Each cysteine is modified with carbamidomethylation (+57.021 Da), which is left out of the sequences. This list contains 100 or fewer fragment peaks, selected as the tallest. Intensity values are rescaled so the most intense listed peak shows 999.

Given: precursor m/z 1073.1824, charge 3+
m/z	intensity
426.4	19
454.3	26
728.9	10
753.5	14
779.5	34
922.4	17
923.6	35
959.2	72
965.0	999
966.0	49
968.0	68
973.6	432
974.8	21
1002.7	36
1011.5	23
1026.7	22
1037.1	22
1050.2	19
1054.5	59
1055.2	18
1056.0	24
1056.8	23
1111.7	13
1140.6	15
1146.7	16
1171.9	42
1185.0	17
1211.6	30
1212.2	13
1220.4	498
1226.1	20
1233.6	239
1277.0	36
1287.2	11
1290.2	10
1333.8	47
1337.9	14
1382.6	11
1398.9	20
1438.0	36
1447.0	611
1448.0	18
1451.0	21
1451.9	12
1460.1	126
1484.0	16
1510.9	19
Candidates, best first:
1. (+26)-DAIPENLPPLTADFAEDKDVCKNYQEAK - 30%
Neutral mass: 3216.525 Da
Fragment annotation: {"b7": 779.5, "y25 3+": 965.0, "b9": 973.6, "y26 3+": 1002.7, "y20 2+": 1171.9, "y21 2+": 1220.4, "b22 2+": 1233.6, "y23 2+": 1333.8, "y25 2+": 1447.0}

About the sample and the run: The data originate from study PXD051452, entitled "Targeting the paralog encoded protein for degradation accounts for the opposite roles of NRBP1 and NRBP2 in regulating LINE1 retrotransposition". Sample from Homo sapiens. Proteins were cut into peptides with trypsin. Fragment tolerance: 0.5 m/z.